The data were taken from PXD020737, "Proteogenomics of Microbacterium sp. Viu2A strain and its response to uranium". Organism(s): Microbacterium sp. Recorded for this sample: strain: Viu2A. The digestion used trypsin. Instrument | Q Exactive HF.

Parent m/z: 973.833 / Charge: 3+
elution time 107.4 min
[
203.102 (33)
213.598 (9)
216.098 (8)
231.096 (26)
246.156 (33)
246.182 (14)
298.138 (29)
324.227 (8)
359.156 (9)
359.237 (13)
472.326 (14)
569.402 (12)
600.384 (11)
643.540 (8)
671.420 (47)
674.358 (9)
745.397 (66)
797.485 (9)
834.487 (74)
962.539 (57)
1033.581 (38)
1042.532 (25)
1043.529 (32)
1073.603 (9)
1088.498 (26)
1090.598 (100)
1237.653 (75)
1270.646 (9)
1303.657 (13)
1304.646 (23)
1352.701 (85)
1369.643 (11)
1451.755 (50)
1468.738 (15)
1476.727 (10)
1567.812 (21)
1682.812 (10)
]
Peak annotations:
| m/z | ion |
|---|---|
| 1090.598 | y10 |
| 1352.701 | y12 |
| 1237.653 | y11 |
| 834.487 | y7 |
| 962.539 | y8 |
| 1451.755 | y13 |
| 671.420 | y6 |
| 1033.581 | y9 |
| 203.102 | a2 |
| 246.156 | y2 |
| 1043.529 | b19^2+ |
| 231.096 | b2 |
| 1088.498 | b9 |
| 1567.812 | b14 |
| 1468.738 | b13 |
| 472.326 | y4 |
| 359.237 | y3 |
| 600.384 | y5 |
| 1682.812 | b15 |
| 359.156 | b3 |
| 216.098 | int(QS) |
Peptide: TEQSETQQRPALVVDFGAQYAQLIAR - confident
PTMs: none; Monoisotopic mass: 2918.4886 Da; Protein: Glutamine-hydrolyzing GMP synthase (guaA, A0ACD4B9A3); Residues: 2-27; Observed mass: 2918.477 Da; Order taken from the database: T1-E2, S4-R9, P10-V13, A25-R26